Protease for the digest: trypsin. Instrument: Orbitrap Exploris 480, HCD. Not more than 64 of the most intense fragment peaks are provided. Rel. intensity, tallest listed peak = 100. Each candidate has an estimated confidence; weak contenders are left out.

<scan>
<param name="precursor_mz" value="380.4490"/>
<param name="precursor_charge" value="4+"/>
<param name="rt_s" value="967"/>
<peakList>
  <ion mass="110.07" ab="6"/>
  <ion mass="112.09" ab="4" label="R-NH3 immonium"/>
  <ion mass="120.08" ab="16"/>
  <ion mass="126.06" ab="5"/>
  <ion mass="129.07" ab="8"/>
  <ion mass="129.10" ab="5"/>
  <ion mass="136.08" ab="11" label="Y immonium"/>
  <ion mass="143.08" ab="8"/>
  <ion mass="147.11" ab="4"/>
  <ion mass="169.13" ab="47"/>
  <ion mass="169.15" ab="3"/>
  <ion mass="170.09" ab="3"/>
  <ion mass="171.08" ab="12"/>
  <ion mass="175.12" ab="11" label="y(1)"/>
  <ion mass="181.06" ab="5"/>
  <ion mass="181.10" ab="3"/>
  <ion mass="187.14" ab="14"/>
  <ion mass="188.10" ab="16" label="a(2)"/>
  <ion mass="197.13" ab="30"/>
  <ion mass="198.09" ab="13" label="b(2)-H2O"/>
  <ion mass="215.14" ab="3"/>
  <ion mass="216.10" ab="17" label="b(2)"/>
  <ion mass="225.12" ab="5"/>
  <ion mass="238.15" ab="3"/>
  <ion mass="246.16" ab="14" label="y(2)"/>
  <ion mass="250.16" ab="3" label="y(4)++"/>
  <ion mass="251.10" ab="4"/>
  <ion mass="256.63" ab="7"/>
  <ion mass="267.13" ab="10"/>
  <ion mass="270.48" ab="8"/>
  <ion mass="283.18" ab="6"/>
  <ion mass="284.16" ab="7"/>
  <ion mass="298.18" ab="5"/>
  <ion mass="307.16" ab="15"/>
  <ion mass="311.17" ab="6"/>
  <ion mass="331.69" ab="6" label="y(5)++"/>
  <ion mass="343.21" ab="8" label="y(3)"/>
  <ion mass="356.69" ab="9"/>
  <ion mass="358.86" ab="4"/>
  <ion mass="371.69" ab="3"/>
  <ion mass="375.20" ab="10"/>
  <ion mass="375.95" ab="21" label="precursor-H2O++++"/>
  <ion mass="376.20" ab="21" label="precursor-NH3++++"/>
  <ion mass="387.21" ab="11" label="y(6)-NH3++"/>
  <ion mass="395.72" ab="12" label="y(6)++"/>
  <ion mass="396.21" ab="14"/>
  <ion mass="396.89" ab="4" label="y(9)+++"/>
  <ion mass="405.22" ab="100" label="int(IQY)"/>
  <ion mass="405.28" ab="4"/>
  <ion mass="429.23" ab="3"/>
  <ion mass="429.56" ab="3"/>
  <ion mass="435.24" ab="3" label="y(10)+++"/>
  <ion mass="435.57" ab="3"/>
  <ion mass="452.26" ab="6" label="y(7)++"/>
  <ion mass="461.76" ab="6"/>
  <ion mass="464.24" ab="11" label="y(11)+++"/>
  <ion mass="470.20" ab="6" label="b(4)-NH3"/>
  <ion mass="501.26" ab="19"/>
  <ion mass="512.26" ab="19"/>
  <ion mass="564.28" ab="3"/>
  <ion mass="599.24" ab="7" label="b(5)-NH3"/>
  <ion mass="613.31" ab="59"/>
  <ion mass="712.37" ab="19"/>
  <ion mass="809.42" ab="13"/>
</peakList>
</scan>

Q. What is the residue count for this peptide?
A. The peptide has 12 residues.

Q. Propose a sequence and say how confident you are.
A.
1. QSDREIQYRPAR | very high, 99%
Probably co-isolated: NTIPVTHEAR (3+, m/z 379.87): y(3) 375.20; y(4) 512.26; y(5) 613.31; y(6) 712.37; y(7) 809.42